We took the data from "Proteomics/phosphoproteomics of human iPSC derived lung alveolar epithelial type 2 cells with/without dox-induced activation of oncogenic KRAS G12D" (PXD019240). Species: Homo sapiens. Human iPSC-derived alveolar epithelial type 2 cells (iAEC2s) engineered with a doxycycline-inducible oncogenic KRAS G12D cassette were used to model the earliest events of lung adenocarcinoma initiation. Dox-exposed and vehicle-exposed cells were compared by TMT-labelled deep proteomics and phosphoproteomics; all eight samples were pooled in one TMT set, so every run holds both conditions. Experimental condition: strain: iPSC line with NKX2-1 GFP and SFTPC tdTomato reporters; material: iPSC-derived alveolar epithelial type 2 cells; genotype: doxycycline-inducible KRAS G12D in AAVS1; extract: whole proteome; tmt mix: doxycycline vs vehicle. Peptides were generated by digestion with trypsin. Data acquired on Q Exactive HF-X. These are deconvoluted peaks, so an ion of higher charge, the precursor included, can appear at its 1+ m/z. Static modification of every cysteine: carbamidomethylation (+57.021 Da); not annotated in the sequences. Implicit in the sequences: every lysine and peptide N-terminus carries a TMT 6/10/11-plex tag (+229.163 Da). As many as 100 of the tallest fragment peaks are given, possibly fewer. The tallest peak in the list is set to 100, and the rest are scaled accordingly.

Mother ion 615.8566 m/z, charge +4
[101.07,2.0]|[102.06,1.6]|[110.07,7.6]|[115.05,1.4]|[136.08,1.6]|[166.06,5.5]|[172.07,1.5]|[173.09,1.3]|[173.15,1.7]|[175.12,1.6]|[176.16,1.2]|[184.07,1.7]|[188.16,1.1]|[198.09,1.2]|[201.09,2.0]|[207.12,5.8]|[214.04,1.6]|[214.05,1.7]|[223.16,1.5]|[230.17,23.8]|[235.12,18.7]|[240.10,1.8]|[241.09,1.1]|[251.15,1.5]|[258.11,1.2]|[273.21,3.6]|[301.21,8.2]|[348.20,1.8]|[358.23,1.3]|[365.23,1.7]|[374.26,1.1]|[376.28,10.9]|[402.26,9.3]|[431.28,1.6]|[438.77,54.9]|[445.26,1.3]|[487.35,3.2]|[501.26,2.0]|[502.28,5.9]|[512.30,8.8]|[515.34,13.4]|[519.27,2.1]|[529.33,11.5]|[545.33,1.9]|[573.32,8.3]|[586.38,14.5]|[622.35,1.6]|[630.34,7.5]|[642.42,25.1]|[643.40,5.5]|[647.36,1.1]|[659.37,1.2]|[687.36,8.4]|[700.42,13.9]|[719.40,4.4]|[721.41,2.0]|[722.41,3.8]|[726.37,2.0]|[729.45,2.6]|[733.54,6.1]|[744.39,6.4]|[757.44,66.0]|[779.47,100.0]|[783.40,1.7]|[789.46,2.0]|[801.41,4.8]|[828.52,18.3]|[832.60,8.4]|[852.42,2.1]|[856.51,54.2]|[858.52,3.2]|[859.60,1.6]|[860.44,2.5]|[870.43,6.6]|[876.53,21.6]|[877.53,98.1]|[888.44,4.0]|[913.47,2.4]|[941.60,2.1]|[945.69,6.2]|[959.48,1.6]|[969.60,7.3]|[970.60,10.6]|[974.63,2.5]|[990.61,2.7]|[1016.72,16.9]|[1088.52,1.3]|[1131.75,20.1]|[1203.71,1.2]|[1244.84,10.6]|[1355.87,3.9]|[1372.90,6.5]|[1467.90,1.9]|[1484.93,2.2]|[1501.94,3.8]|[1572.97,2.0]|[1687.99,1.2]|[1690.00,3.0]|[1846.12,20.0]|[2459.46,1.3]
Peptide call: AGSGAGGGGSAEQLDALVKK (99%)
Molecular formula: C97[13C]12H185N26[15N]3O34
Calculated monoisotopic mass: 2459.3952 Da
Precursor mass error: +0.8 ppm
Backbone bonds with an ion: 19 of 19
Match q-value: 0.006
Protein: Glutaredoxin-related protein 5, mitochondrial (GLRX5, Q86SX6)
Position in protein: 32-51
Organism: Homo sapiens
Precursor neutral mass: 2459.397 Da
Residues whose order the peaks leave open: none
Peak labels:
230.17,whole tag
1131.75,y(6)
1016.72,y(5)
376.28,y(1)
1244.84,y(7)
687.36,b(7)
832.60,y(3)
573.32,b(5)
301.21,b(1)
630.34,b(6)
870.43,b(10)-18
1372.90,y(8)
744.39,b(8)
945.69,y(4)
733.54,y(2)
502.28,b(4)
801.41,b(9)
888.44,b(10)
1355.87,y(8)-17
1501.94,y(9)
273.21,a(1)
860.44,a(10)
726.37,b(8)-18
1572.97,y(10)
101.07,imm Q
545.33,a(5)
783.40,b(9)-18
959.48,b(11)
102.06,imm E
1088.52,b(12)
445.26,b(3)
358.23,b(2)
659.37,a(7)